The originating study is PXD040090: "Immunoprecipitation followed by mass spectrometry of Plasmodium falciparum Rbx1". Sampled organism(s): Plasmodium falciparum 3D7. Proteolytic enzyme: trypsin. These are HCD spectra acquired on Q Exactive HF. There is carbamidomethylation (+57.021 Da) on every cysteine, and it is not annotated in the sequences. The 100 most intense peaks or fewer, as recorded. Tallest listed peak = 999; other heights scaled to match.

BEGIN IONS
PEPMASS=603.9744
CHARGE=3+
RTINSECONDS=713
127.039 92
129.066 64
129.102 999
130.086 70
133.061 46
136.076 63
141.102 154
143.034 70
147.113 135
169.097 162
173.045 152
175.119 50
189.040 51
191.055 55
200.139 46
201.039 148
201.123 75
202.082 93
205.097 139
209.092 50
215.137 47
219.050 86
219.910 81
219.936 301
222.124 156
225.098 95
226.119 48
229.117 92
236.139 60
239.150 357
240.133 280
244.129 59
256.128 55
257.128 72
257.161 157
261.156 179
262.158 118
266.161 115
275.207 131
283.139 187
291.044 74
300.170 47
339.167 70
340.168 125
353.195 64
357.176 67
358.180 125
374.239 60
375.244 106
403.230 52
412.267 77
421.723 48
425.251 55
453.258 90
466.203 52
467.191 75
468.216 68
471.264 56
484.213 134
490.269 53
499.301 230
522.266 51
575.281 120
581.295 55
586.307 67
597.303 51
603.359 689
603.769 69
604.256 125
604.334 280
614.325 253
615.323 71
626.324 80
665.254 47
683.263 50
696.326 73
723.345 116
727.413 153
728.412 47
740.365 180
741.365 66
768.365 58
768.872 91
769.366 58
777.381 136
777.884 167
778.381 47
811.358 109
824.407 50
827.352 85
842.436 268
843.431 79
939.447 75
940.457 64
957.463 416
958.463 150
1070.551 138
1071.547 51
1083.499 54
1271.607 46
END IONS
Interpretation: KQPANSNLDDIDSHKK
How sure: very strong, 99%
Precursor mass error: -0.2 ppm
Bonds covered: 13 of 15
Protein match: Parasitophorous vacuolar protein 2 (PF3D7_1226900, Q8I5E9)
Taxon: Plasmodium falciparum
Neutral mass: 1808.901 Da
Order not fixed by the main ion series: K1-Q2, P3-A4
Interpreted peaks: 129.102 y1-H2O, 130.086 y1-NH3, 147.113 y1, 169.097 b3-NH3 2+, 239.150 b2-H2O, 240.133 b2-NH3, 257.161 b2, 275.207 y2, 283.139 PAN internal, 353.195 SHK internal, 412.267 y3, 421.723 y7 2+, 425.251 b4, 484.213 PANSN internal, 499.301 y4, 522.266 b5-NH3, 597.303 y5-NH3, 614.325 y5, 615.323 y5 13C, 626.324 b6, 723.345 b7-NH3, 727.413 y6, 728.412 y6 13C, 740.365 b7, 741.365 b7 13C, 768.365 b14 2+, 768.872 y14-NH3 2+, 769.366 y14-NH3 2+ 13C, 777.381 y14 2+, 777.884 y14 2+ 13C, 778.381 y14 2+ 13C2, 842.436 y7, 939.447 y8-H2O, 940.457 y8-H2O 13C, 957.463 y8, 958.463 y8 13C, 1070.551 y9, 1071.547 y9 13C, 1083.499 b10, 1271.607 y11